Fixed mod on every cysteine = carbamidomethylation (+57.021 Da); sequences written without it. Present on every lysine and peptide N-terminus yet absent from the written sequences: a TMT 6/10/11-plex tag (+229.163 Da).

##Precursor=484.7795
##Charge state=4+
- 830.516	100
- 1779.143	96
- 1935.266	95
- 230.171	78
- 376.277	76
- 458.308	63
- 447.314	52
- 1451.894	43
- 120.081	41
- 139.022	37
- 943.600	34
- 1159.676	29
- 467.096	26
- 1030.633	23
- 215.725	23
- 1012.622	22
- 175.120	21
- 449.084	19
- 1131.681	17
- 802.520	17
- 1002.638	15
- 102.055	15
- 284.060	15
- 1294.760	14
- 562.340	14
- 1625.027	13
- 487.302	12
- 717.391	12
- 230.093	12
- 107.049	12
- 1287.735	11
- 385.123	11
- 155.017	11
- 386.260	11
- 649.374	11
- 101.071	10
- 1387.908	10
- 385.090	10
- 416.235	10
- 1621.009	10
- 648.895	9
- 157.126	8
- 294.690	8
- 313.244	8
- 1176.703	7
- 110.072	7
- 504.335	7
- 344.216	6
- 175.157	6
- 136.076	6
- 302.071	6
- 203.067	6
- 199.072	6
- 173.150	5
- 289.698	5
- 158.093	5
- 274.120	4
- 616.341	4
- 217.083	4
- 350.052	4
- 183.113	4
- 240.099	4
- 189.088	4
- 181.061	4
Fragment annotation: {"b4+": 830.516, "tag ion": 230.171, "y1+": 376.277, "y2+": 447.314, "b5+": 943.600, "b7+": 1159.676, "b6+": 1030.633, "b6-H2O+": 1012.622, "a7+": 1131.681, "a4+": 802.520, "a6+": 1002.638, "immonium E": 102.055, "y3+": 562.340, "b8+": 1287.735, "y4+": 649.374, "immonium Q": 101.071, "b2+": 416.235}
Top candidate: ADGKISEQSDAK
Est. probability: 99%
Formula: C74[13C]12H145N18[15N]3O28
Error: +0.4 ppm
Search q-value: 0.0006
Protein match: ATP synthase F(1) complex subunit alpha, mitochondrial (ATP5F1A, P25705)
Protein's organism: Homo sapiens
Order not shown by the fragments: A1-D2, G3-K4

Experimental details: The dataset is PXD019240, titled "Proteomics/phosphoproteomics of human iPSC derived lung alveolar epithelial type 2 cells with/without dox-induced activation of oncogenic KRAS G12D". Sample organism: Homo sapiens. Experimental condition: strain: iPSC line with NKX2-1 GFP and SFTPC tdTomato reporters; material: iPSC-derived alveolar epithelial type 2 cells; genotype: doxycycline-inducible KRAS G12D in AAVS1; extract: whole proteome; tmt mix: doxycycline vs vehicle. The digestion used trypsin. Spectra were acquired on Q Exactive HF-X. Processing: isotope clusters collapsed and converted to charge 1; other peaks left as measured.